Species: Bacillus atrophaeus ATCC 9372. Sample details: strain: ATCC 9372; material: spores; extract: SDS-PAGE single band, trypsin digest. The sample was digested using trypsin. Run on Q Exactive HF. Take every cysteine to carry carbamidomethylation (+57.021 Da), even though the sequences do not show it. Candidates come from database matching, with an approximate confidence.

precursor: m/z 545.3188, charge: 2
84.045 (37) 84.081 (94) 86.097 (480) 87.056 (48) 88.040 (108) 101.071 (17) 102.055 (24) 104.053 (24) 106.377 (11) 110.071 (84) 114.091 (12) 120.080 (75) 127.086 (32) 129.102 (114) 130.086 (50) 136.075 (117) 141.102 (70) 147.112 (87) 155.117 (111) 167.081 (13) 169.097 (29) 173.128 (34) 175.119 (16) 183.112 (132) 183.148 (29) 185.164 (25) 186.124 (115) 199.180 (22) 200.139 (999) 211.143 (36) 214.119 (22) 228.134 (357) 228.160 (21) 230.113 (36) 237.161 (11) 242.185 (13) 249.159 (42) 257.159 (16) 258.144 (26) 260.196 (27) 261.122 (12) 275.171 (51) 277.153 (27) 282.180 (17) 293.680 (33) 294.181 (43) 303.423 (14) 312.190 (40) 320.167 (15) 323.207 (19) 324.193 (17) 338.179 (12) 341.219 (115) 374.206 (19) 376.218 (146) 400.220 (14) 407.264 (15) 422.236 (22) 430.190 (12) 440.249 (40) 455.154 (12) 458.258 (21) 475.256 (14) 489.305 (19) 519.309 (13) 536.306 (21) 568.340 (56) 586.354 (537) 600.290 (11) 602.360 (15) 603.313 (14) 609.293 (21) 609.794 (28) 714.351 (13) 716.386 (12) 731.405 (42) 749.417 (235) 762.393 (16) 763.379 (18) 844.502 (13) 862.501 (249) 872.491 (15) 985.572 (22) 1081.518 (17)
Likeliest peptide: NILYPLTQK, high
Modified residues: none
Molecular formula: C51H84N12O14
Share of listed intensity explained: 75%
Bond coverage: 7 of 8
From protein: Long-chain-fatty-acid--CoA ligase (BATR1942_12040, A0ABM5M014)
Position in protein: 161-169
Species: Bacillus atrophaeus
Fragment annotation: 147.112 y1, 275.171 y2, 376.218 y3, 489.305 y4, 586.354 y5, 293.680 y5(2+), 749.417 y6, 862.501 y7, 228.134 b2, 341.219 b3, 129.102 y1-18, 130.086 y1-17, 257.159 y2-18, 258.144 y2-17, 568.340 y5-18, 731.405 y6-18, 323.207 b3-18, 324.193 b3-17, 87.056 a1, 200.139 a2, 183.148 int. PL-28, 211.143 int. PL, 230.113 int. TQ, 249.159 int. LY-28, 261.122 int. YP, 277.153 int. LY, 294.181 int. PLT-18, 312.190 int. PLT, 374.206 int. LYP, 440.249 int. PLTQ, 475.256 int. YPLT, 84.045 imm Q-17, 84.081 imm K-17, 86.097 imm L/I, 101.071 imm Q, 136.075 imm Y